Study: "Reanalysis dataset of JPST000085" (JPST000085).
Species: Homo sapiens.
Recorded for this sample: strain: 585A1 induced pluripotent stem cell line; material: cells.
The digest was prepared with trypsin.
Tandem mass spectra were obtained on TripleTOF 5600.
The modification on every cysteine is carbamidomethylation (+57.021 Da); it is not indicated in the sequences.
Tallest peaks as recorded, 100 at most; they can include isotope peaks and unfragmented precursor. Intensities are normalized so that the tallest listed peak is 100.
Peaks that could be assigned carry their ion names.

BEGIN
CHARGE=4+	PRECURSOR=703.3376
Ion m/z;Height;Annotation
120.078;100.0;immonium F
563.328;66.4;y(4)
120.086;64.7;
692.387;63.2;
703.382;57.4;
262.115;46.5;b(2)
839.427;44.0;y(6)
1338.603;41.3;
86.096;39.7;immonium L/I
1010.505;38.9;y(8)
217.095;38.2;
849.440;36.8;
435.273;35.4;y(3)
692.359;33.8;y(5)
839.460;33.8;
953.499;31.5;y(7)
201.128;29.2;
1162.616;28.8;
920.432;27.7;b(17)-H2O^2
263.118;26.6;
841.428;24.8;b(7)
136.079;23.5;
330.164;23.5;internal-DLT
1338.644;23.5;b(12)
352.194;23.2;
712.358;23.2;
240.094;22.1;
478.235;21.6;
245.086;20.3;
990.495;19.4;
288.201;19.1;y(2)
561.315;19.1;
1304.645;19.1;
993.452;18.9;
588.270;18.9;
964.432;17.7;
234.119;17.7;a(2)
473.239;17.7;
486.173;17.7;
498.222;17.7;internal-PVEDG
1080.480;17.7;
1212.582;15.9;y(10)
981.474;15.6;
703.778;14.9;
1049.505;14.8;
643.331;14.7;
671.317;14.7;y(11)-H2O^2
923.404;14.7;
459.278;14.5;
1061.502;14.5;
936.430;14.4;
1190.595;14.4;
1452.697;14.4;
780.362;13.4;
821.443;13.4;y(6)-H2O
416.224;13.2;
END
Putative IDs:
* FNLDLTHPVEDGIFDSGNFEQFLR (90%)
Formula: C128H184N32O40 | Theoretical neutral mass: 2809.3348 Da | Share of listed intensity explained: 42% | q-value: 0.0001 | Protein's organism: Homo sapiens | Order not shown by the fragments: F1-N2, L3-H7, P8-G12, I13-F14, D15-S16, L23-R24